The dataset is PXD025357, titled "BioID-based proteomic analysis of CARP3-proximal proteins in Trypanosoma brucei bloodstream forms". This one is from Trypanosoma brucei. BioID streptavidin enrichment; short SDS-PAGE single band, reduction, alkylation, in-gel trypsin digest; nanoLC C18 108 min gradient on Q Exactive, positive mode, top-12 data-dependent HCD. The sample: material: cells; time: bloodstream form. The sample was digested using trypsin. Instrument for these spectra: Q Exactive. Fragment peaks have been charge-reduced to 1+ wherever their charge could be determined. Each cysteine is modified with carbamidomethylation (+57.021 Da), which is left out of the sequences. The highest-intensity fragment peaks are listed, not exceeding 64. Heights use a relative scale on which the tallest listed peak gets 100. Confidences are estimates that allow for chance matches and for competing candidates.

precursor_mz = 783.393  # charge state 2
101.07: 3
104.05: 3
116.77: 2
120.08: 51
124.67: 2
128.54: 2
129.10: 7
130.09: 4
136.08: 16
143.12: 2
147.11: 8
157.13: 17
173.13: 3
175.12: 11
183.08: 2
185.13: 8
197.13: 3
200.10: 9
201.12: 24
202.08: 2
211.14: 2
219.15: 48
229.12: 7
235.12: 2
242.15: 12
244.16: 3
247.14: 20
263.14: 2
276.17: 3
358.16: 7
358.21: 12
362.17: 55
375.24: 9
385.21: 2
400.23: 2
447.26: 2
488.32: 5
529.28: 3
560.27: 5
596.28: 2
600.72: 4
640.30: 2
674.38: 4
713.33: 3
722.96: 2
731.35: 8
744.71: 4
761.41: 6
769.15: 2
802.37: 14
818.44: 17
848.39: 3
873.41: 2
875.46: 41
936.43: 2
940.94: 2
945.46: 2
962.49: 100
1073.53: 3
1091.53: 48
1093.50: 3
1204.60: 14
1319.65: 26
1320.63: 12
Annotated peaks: {"imm(F)": 120.08, "int(VT-CO)": 173.13, "y1": 175.12, "int(VT)": 201.12, "int(SGG)": 202.08, "a2": 219.15, "int(DL)": 229.12, "b2": 247.14, "y2": 276.17, "int(DLE)": 358.16, "y3-NH3": 358.21, "b3": 362.17, "y3": 375.24, "y4": 488.32, "y6": 674.38, "y8": 818.44, "y9": 875.46, "y10-NH3": 945.46, "y10": 962.49, "y11-H2O": 1073.53, "y11": 1091.53, "y13": 1319.65}
Likeliest peptide: FVDLESGGSGEIVTR
Reliability: 99%
Other possibilities: n/a
PTMs: none
Elemental formula: C67H108N18O25
Calculated mass: 1564.7733 Da
Bonds covered: 11 of 14
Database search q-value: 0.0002
Source protein: Vacuolar import/degradation Vid27 C-terminal domain-containing protein (Tb08.12O16.390, Q57YE9)
Residues: 108-122
Species: Trypanosoma brucei